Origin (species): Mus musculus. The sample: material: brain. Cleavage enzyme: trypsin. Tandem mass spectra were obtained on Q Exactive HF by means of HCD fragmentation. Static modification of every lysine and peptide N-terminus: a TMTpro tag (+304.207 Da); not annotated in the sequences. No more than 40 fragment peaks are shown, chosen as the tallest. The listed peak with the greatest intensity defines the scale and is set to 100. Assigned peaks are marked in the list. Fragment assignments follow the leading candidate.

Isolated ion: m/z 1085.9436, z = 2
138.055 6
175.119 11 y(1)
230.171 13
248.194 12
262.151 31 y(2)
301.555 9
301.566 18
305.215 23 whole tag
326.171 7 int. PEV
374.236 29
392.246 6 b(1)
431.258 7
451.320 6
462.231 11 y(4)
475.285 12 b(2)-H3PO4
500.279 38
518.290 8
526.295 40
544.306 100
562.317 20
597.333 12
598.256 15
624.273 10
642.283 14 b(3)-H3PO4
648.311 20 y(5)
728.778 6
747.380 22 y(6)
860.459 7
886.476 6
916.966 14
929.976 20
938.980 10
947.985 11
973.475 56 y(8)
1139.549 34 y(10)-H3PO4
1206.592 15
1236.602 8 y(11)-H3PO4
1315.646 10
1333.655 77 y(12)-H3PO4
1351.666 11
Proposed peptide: ST(ph)S(ph)PPPS(ph)PEVWAESR (likely, 75%); alternatively S(ph)TS(ph)PPPS(ph)PEVWAESR (long shot, 25%)
The peaks do not settle the modification site.
Protein match: Dematin (Dmtn, Q9WV69)
Position in protein: 90-104
Measured neutral mass: 2169.873 Da